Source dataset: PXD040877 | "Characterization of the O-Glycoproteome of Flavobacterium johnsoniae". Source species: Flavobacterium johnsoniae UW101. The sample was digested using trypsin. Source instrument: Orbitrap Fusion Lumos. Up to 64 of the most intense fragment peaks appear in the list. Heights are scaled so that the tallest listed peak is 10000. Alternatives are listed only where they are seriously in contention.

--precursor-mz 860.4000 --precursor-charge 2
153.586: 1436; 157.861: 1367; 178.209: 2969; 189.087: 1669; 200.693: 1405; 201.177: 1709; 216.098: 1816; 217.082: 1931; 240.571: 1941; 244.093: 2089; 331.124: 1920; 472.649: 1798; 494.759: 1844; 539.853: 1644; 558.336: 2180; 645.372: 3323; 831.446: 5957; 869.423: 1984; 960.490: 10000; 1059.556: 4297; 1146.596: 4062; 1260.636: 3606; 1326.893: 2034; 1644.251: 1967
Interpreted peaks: y5 = 558.336, y6 +S = 645.372, y7 +W = 831.446, y8 +E = 960.490, y9 +V = 1059.556, y10 +S = 1146.596, y11 +N = 1260.636, b2 +SE = 217.082, b3 +N = 331.124, a2 = 189.087, int. EN-CO = 216.098, int. EN = 244.093
What it could be:
#1 SENENSVEWSNGIVR: confident, 99%
Molecular formula: C71H110N22O28
Monoisotopic mass: 1718.7860 Da
Precursor error: -0.3 ppm
Explained intensity: 66%
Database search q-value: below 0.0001
Organism: Flavobacterium johnsoniae